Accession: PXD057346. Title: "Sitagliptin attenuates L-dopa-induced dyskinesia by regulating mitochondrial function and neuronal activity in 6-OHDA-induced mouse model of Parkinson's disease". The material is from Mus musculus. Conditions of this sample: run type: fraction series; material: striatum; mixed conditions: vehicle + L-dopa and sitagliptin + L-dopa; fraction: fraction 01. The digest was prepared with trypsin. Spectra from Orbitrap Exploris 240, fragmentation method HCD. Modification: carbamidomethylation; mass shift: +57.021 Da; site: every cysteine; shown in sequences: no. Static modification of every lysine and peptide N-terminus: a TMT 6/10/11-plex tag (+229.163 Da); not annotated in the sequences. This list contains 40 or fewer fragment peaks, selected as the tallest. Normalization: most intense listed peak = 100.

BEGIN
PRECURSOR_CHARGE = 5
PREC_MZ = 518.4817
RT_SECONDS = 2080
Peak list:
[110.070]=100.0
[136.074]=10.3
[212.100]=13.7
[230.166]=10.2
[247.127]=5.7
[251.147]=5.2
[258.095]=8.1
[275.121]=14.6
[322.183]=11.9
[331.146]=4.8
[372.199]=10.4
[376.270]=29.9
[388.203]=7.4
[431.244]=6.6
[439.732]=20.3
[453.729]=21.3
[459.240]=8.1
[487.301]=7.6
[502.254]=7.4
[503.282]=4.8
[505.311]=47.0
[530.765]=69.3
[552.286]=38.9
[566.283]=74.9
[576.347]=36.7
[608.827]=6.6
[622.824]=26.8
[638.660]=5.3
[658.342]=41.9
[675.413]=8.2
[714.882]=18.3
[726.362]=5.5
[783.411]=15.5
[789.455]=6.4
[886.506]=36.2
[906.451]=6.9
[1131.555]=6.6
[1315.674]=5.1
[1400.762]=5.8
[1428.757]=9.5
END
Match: RDQNYPGAIAIHHPNVAEK - confident, 99%
Formula: C109[13C]8H184N32[15N]2O32 | Calculated mass: 2587.4025 Da | Precursor error: -11.7 ppm | Intensity explained: 89% | Protein match: Protease 1 (P15636) | Protein positions: 342-360 | Observed mass: 2587.372 Da | Residues whose order the peaks leave open: R1-D2, Q3-N4
Assignments: y1+ 376.270, y2+ 505.311, y3+ 576.347, y4+ 675.413, y5+ 789.455, y6+ 886.506, b2++ 251.147, b4++ 372.199, b5+ 906.451, b5++ 453.729, b6++ 502.254, b7++ 530.765, b8+ 1131.555, b8++ 566.283, b9++ 622.824, b10+ 1315.674, b10++ 658.342, b11+ 1428.757, b11++ 714.882, b12++ 783.411, b15+++ 638.660, y2-H2O+ 487.301, y7-H2O++ 503.282, b4-NH3+ 726.362, a11+ 1400.762, int PN 212.100, int HH-CO 247.127, int HH 275.121, int AIH 322.183, int IHH 388.203, int AIHH 459.240, imm. H 110.070, imm. Y 136.074, tag ion 230.166